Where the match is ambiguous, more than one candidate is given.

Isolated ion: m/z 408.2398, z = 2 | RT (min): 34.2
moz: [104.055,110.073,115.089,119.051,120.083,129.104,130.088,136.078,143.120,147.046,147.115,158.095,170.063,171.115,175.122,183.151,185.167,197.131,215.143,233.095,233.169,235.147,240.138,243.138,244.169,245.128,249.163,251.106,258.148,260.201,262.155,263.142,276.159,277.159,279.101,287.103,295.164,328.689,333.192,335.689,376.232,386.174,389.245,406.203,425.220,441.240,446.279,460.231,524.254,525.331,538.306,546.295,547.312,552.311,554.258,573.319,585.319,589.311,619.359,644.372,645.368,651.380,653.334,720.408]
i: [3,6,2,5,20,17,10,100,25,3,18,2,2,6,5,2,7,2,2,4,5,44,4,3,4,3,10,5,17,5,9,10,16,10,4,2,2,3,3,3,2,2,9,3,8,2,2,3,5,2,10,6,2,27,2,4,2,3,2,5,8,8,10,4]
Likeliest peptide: GLVNGDIK, probability 90%
Modifications: none
Chemical formula: C35H62N10O12
Precursor mass error: +12.5 ppm
Intensity explained: 18%
Backbone bonds with an ion: 4 of 7
Protein: ATP-dependent 6-phosphofructokinase (pfkA, A0A1D2KC71)
Precursor neutral mass: 814.465 Da
Residues whose order the peaks leave open: G1-L2, N4-D6
Peak labels:
147.115	y1
260.201	y2
546.295	y5
645.368	y6
171.115	b2
129.104	y1-H2O
130.088	y1-NH3
143.120	a2

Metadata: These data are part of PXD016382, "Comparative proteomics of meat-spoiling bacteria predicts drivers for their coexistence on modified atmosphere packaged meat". The sample: material: bacterial cells; medium: meat simulation medium; time: exponential growth phase. The protein sample was treated with trypsin for digestion. Run on Q Exactive HF-X, fragmented with HCD.